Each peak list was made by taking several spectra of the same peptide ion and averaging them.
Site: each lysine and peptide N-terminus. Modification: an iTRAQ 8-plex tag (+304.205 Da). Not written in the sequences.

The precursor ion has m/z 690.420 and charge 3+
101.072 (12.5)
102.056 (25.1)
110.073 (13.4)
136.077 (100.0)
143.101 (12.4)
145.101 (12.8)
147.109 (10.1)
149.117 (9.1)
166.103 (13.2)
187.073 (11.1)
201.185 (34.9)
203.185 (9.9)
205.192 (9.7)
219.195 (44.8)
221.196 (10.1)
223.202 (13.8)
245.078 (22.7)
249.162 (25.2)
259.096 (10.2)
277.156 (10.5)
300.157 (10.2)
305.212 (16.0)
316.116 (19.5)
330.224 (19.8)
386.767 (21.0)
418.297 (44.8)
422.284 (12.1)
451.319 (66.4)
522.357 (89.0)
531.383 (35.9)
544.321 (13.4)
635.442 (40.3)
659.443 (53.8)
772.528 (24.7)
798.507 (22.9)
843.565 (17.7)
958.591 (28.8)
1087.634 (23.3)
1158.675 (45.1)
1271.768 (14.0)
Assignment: LIQIADEALYIAK (99%)
Modifications: only the fixed ones
Share of listed intensity explained: 74%
Species: Escherichia coli
Assignments: 451.319 -> y1; 522.357 -> y2; 635.442 -> y3; 798.507 -> y4; 418.297 -> b1; 531.383 -> b2; 659.443 -> b3; 772.528 -> b4; 843.565 -> b5; 958.591 -> b6; 1087.634 -> b7; 1158.675 -> b8; 1271.768 -> b9; 187.073 -> int(AD); 245.078 -> int(DE); 249.162 -> int(LY-CO); 277.156 -> int(LY); 300.157 -> int(IAD); 316.116 -> int(ADE); 101.072 -> imm(Q); 102.056 -> imm(E); 136.077 -> imm(Y); 305.212 -> cleaved tag

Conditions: The sample originates from Escherichia coli. The data were collected using HCD fragmentation.